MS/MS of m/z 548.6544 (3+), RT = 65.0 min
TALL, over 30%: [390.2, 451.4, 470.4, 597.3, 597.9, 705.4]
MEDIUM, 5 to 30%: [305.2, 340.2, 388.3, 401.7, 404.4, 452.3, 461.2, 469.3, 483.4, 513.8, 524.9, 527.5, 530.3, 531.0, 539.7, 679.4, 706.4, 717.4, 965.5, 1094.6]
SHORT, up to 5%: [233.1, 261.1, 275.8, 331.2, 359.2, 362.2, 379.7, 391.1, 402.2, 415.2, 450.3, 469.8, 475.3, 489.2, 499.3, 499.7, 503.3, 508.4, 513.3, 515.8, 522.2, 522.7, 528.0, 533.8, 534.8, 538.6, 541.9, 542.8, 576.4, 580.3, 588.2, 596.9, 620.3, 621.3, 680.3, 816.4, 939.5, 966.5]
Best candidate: (+304.21)-GITEPYEVK(+304.21) (very strong, 99%)
Modifications: a TMTpro tag on the N-terminus and a TMTpro tag on K9 | Molecular formula: C63[13C]14H124N12[15N]4O22 | Calculated monoisotopic mass: 1642.9427 Da | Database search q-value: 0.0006 | From protein: 4-hydroxyphenylpyruvate dioxygenase (KY5_3070c, A0A291Q949) | Location: 127-135 | Protein's organism: Streptomyces formicae
Fragment ions: {"b1": 362.2, "b5++": 401.7, "y1": 451.4, "y1 isotope": 452.3, "y5++": 470.4, "b2": 475.3, "b6++": 483.4, "y6++": 534.8, "b3": 576.4, "b8++": 597.3, "y3": 679.4, "y3 isotope": 680.3, "b4": 705.4, "b4 isotope": 706.4, "y5": 939.5, "b6": 965.5, "b6 isotope": 966.5, "b7": 1094.6}

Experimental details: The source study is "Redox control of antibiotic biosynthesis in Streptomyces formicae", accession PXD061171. The biological source of the sample is Streptomyces formicae. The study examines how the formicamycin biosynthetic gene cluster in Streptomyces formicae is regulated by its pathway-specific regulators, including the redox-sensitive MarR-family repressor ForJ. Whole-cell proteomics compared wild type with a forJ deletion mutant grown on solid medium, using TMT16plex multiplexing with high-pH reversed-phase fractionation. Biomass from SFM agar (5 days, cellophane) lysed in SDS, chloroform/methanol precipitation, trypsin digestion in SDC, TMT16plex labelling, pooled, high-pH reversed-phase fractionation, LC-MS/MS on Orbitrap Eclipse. Recorded for this sample: material: whole-cell biomass; medium: SFM agar; time: 5 days growth. Digestion enzyme: trypsin. Recorded with CID fragmentation (instrument: Orbitrap Eclipse). Fragment masses are of low resolution, good to about 0.5 m/z.